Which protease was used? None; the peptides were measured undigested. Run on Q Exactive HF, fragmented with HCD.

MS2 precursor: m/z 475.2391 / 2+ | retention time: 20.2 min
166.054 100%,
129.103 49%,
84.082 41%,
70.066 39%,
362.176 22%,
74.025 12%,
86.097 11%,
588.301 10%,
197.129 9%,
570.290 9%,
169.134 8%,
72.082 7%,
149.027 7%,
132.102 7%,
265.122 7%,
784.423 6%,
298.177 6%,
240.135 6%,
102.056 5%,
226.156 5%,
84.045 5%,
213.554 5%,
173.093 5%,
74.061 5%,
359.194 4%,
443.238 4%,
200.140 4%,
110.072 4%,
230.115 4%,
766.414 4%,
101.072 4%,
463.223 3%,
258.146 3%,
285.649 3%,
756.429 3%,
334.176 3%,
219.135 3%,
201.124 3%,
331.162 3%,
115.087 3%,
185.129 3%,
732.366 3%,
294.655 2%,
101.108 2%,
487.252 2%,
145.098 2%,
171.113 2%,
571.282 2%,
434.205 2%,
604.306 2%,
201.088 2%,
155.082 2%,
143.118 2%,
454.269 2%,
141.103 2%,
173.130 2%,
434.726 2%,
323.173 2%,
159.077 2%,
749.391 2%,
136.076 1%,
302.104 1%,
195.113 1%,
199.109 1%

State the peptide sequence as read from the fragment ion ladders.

The 2+ precursor ion, m/z 475.2391, has neutral mass 948.464 Da.

y ions read from the C-terminal end; the starting point is water plus a proton (19.018):
y1 166.054: +147.036 = M(+15.99)
y2 265.122: +99.068 = V
y3 362.176: +97.054 = P
y4 463.223: +101.047 = T
What is left from the last y ion to MH+: 486.25 = an unread stretch

b ladder, read from the N-terminal end, beginning with a proton (1.007):
b2 258.146: +257.139 = a gap consistent with E + K, or R + T
b3 359.194: +101.048 = T
b4 487.252: +128.058 = Q
b5 588.301: +101.049 = T
b7 784.423: +196.122 = a gap consistent with P + V
(MH+ - H2O) less the final b ion: 147.04 = M(+15.99)

Partial sequence: [257.139]TQTPVM(+15.99).

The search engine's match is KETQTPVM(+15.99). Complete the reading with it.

257.139 = KE (calculated 257.138)
Calculated mass 948.459 Da; observed 948.464 Da.

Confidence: near certain, 99%
Peak assignments: 166.054 -> y1, 84.082 -> immonium K-NH3, 70.066 -> immonium P, 362.176 -> y3, 588.301 -> b5, 197.129 -> internal-PV, 570.290 -> b5-H2O, 169.134 -> internal-PV-CO, 72.082 -> immonium V, 265.122 -> y2, 784.423 -> b7, 298.177 -> y3-CH4SO, 240.135 -> b2-H2O, 102.056 -> immonium E, 84.045 -> immonium E-H2O, 74.061 -> immonium T, 359.194 -> b3, 443.238 -> p-CH4SO++, 230.115 -> internal-TQ, 766.414 -> b7-H2O, 101.072 -> immonium Q, 463.223 -> y4, 258.146 -> b2, 285.649 -> b5-H2O++, 756.429 -> a7, 334.176 -> b6-H2O++, 201.124 -> y2-CH4SO, 331.162 -> internal-TQT, 294.655 -> b5++, 101.108 -> a1, 487.252 -> b4, 171.113 -> internal-TP-CO, 199.109 -> internal-TP